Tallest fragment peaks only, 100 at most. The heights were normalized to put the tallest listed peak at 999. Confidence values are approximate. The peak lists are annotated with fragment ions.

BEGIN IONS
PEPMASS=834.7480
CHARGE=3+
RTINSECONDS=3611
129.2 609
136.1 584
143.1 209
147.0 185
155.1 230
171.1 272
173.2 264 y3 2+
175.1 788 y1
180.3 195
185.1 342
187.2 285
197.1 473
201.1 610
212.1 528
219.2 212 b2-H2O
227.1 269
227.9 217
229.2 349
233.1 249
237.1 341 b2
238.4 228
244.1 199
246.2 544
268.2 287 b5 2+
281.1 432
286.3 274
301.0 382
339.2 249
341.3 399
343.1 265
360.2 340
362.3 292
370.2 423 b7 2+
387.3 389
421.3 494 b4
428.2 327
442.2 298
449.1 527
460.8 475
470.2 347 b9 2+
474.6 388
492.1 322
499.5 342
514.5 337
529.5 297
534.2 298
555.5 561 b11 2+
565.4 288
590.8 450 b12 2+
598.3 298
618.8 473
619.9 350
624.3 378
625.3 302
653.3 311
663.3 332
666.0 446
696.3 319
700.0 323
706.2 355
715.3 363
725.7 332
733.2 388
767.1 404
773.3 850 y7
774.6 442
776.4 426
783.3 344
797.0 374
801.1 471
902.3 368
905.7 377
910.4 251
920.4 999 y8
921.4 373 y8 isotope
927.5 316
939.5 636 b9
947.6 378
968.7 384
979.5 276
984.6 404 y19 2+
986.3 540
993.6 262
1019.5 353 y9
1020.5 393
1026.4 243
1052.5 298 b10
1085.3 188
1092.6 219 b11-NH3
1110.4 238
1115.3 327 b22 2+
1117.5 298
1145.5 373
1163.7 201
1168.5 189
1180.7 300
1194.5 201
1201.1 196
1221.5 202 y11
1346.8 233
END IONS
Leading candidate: HVIANM(ox)GAELGATTTVFPSDEAVR (confidence 0.99)
Modified residues: oxidation on M6; Molecular formula: C107H172N30O37S; Monoisotopic mass: 2501.2220 Da; Explained intensity: 25%; Cleavages seen: 15 of 23; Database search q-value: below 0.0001; Residues whose order the peaks leave open: H1-V2, I3-A4, M6-G7, A8-E9, P18-E21

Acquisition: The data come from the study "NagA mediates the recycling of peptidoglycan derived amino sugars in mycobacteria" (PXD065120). Derived from Mycolicibacterium smegmatis. Sample details: material: whole cells; medium: Middlebrook 7H9; time: mid-exponential phase (OD600 0.8); genotype: nagA deletion mutant. For digestion, trypsin was used. Acquired on Orbitrap Fusion. Fragment masses are of low resolution, good to about 0.5 m/z.